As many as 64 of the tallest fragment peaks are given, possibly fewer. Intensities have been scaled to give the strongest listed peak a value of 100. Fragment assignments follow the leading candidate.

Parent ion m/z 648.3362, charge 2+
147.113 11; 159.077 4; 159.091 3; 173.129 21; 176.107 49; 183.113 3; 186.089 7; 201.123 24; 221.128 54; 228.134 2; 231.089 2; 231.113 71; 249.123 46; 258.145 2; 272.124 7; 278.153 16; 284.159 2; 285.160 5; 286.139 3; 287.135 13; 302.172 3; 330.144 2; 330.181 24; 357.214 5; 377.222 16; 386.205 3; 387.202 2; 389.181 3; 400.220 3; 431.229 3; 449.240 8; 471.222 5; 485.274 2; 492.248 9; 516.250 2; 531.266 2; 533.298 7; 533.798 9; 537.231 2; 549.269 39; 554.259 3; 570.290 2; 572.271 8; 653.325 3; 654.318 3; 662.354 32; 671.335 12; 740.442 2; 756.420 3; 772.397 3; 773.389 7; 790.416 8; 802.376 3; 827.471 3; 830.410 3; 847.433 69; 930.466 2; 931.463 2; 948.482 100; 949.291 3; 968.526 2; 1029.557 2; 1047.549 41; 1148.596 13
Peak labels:
- y1, 147.11
- TG internal, 159.08
- TV-CO internal, 173.13
- TV-H2O internal, 183.11
- GQ internal, 186.09
- TV internal, 201.12
- a2, 221.13
- b2-H2O, 231.11
- b2, 249.12
- VTG internal, 258.15
- GDV internal, 272.12
- y2, 278.15
- TVT-H2O internal, 284.16
- LGD internal, 286.14
- TGQ internal, 287.14
- TVT internal, 302.17
- b3-H2O, 330.18
- y3, 377.22
- VTGQ internal, 386.21
- TGQL internal, 400.22
- b4-H2O, 431.23
- b4, 449.24
- y4, 492.25
- y5, 549.27
- y6, 662.35
- y7-H2O, 772.40
- y7-NH3, 773.39
- y7, 790.42
- y8-NH3, 830.41
- y8, 847.43
- y9-H2O, 930.47
- y9-NH3, 931.46
- y9, 948.48
- y10, 1047.55
- y11, 1148.60
Candidate: FTVTGQLGDVMK (prob. 0.99)
Modifications: none | Elemental formula: C57H94N14O18S | Monoisotopic mass: 1294.6591 Da | Precursor error: -1.0 ppm | Cleavages seen: 11 of 11 | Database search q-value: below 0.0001 | Species: Bdellovibrio bacteriovorus

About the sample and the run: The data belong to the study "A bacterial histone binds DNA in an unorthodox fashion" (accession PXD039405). Recorded for this sample: organism: Bdellovibrio bacteriovorus; material: cells; extract: whole cell extract; method: Q Exactive, HCD, 120 min gradient. Protease used: trypsin. The data were collected using HCD fragmentation.